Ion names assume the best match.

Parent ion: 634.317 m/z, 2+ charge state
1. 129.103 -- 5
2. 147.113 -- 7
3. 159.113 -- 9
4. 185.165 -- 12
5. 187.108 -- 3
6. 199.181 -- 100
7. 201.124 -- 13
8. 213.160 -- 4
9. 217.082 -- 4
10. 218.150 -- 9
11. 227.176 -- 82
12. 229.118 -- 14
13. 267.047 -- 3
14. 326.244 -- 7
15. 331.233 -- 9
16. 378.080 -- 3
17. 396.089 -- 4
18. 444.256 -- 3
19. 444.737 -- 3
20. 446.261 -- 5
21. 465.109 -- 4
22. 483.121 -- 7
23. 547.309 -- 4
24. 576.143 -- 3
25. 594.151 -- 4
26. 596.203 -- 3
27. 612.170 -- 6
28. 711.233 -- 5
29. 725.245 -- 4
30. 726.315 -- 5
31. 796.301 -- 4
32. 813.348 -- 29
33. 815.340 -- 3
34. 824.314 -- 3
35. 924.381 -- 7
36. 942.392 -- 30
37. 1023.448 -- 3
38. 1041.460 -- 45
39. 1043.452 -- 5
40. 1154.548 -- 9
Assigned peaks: {"129.10": "y1-H2O+", "147.11": "y1+", "185.17": "internal-IV-CO", "199.18": "a2+", "201.12": "internal-VE-CO", "213.16": "internal-IV", "227.18": "b2+", "229.12": "internal-VE", "326.24": "b3+", "813.35": "y6+", "924.38": "y7-H2O+", "942.39": "y7+", "1023.45": "y8-H2O+", "1041.46": "y8+", "1154.55": "y9+"}
Peptide: LIVEELQS(+79.97)EK (confidence 99%)
Modifications: phosphorylation on S8
Monoisotopic mass: 1266.6108 Da
Bonds covered: 5 of 9
Observed mass: 1266.619 Da

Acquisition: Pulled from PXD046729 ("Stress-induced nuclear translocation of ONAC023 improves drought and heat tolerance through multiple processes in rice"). Species sampled: Oryza sativa. The study asks how the rice NAC transcription factor ONAC023 is moved into the nucleus under drought and heat stress. Anti-FLAG immunoprecipitation followed by mass spectrometry was done on seedlings of a line overexpressing FLAG-tagged ONAC023 and on wild-type seedlings, after drought or heat stress, in two repeats, to find interacting proteins. The sample: strain: Zhonghua 11 (japonica); material: seedlings; extract: anti-FLAG immunoprecipitation, in-gel trypsin digest. Tandem mass spectra were obtained on LTQ Orbitrap Velos.